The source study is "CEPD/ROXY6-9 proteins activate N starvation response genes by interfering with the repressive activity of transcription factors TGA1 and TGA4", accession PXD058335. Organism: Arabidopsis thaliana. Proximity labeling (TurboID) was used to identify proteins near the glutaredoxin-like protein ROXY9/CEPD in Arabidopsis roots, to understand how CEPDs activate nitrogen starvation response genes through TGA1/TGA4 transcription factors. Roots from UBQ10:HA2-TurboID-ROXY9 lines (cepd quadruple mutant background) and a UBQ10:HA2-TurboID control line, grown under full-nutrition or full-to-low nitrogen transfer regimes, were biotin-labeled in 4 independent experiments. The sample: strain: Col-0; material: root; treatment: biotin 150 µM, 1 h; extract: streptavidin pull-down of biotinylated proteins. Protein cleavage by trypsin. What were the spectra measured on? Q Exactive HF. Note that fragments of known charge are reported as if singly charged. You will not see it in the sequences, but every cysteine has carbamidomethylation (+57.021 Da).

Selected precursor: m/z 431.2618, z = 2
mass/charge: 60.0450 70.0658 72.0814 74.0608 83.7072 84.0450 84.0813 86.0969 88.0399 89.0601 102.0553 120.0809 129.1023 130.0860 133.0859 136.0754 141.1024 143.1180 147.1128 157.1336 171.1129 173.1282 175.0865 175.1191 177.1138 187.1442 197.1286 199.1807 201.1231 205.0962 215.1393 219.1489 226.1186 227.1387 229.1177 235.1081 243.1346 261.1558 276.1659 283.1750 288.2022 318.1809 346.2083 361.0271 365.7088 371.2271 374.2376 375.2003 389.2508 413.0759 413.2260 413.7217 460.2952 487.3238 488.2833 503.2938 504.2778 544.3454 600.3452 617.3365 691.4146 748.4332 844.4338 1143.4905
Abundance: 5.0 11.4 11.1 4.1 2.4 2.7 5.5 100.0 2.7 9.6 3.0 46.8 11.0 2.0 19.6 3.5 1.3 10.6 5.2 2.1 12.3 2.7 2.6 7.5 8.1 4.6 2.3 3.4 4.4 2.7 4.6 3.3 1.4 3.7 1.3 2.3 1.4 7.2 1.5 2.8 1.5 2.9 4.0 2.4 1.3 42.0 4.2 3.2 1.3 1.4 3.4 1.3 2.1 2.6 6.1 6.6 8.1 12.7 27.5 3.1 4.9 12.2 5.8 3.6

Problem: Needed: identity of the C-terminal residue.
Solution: The residue is lysine (K).

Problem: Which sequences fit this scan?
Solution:
* LGFGLLNK, 99%

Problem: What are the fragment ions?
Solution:
* 84.0813 = Imm-K-NH3
* 86.0969 = Imm-L/I
* 120.0809 = Imm-F
* 129.1023 = y1-H2O
* 130.0860 = y1-NH3
* 143.1180 = a2
* 147.1128 = y1
* 171.1129 = b2
* 205.0962 = int(GF)
* 261.1558 = y2
* 318.1809 = b3
* 346.2083 = y6++
* 374.2376 = y3
* 375.2003 = b4
* 460.2952 = a5
* 487.3238 = y4
* 488.2833 = b5
* 544.3454 = y5
* 691.4146 = y6
* 748.4332 = y7

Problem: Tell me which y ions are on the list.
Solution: y1, y2, y3, y4, y5, y6 and y7.